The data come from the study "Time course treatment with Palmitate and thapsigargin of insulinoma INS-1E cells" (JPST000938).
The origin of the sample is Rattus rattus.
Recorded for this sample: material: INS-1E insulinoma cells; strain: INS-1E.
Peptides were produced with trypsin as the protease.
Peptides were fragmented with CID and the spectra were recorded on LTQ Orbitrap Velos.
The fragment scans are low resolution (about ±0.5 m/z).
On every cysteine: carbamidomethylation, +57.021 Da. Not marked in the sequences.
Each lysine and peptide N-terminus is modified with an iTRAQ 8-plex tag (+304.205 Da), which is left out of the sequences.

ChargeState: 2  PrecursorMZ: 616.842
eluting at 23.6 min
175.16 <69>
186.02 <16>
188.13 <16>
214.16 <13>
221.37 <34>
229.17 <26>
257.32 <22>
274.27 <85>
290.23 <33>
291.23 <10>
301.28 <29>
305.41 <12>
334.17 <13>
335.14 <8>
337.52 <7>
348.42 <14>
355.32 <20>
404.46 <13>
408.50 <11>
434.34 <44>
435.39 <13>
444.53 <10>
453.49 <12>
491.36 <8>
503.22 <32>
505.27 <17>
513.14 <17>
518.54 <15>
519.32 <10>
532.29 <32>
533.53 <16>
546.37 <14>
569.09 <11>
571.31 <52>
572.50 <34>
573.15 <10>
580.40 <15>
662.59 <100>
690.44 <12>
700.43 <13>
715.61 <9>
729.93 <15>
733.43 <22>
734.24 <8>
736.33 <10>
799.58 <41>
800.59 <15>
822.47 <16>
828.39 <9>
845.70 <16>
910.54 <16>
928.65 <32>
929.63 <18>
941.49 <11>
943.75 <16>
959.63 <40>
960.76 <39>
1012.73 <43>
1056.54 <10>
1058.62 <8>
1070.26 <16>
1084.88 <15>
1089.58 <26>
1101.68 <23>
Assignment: EVEAPEVR
P(correct): 98%
Modified residues: only the fixed ones
Share of listed intensity explained: 40%
Backbone bonds with an ion: 6 of 7
Neutral mass: 1231.669 Da
Order not fixed by the main ion series: P5-E6
Fragment matches:
175.16 <69> "y1+"
186.02 <16> "?"
188.13 <16> "?"
214.16 <13> "?"
221.37 <34> "?"
229.17 <26> "?"
257.32 <22> "y2-NH3+"
274.27 <85> "y2+"
290.23 <33> "?"
291.23 <10> "?"
301.28 <29> "?"
305.41 <12> "?"
334.17 <13> "?"
335.14 <8> "?"
337.52 <7> "?"
348.42 <14> "?"
355.32 <20> "?"
404.46 <13> "?"
408.50 <11> "?"
434.34 <44> "b1+"
435.39 <13> "b1+ M+1"
444.53 <10> "?"
453.49 <12> "?"
491.36 <8> "?"
503.22 <32> "?"
505.27 <17> "a2+"
513.14 <17> "?"
518.54 <15> "?"
519.32 <10> "?"
532.29 <32> "?"
533.53 <16> "?"
546.37 <14> "?"
569.09 <11> "?"
571.31 <52> "y5+"
572.50 <34> "?"
573.15 <10> "?"
580.40 <15> "?"
662.59 <100> "b3+"
690.44 <12> "?"
700.43 <13> "y6+"
715.61 <9> "b4-H2O+"
729.93 <15> "?"
733.43 <22> "b4+"
734.24 <8> "b4+ M+1"
736.33 <10> "?"
799.58 <41> "y7+"
800.59 <15> "y7+ M+1"
822.47 <16> "?"
828.39 <9> "?"
845.70 <16> "?"
910.54 <16> "?"
928.65 <32> "?"
929.63 <18> "?"
941.49 <11> "b6-H2O+"
943.75 <16> "?"
959.63 <40> "b6+"
960.76 <39> "?"
1012.73 <43> "?"
1056.54 <10> "?"
1058.62 <8> "b7+"
1070.26 <16> "?"
1084.88 <15> "?"
1089.58 <26> "?"
1101.68 <23> "?"